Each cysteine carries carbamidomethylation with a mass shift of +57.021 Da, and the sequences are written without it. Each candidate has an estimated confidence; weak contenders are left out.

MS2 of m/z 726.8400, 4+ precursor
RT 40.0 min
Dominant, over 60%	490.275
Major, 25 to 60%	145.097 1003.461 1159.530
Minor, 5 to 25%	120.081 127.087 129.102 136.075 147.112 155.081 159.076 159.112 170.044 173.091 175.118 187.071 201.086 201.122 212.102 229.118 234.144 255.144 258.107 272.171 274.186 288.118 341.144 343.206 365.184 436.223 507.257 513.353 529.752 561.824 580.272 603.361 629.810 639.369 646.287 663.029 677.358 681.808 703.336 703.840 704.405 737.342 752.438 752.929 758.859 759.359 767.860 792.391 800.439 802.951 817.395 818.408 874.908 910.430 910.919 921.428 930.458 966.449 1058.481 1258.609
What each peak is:
y1 +K	147.112
y2 +S	234.144
y3 +M	365.184
y4 +A	436.223
y5 +A	507.257
y7 +AV	677.358
y8 +D	792.391
y9 +E	921.428
y10 +H	1058.481
y10^2	529.752
y11 +T	1159.530
y11^2	580.272
y12 +V	1258.609
y12^2	629.810
y13^2 +F	703.336
y14^2 +E	767.860
y15^2 +V	817.395
y16^2 +D	874.908
y17^2 +A	910.430
y19^2 +GE	1003.461
y1-18	129.102
y14-18^2	758.859
y14-17^2	759.359
y18-17^2	966.449
internal GEA	258.107
internal TGE	288.118
imm. F	120.081
y13^2 M+1	703.840
Putative peptide: [Acetyl]-DIGADGRATGEADVEFVTHEDAVAAMSK
Est. probability: 0.90
Elemental formula: C121H190N34O47S
Calculated monoisotopic mass: 2903.3243 Da
Precursor error: +2.3 ppm
Intensity explained: 43%
Bond coverage: 17 of 27
Protein: Heterogeneous nuclear ribonucleoprotein H3 (HNRNPH3, P31942)
Location: 226-253
Measured neutral mass: 2903.331 Da

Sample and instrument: Organism(s): Homo sapiens. Fragmentation by HCD.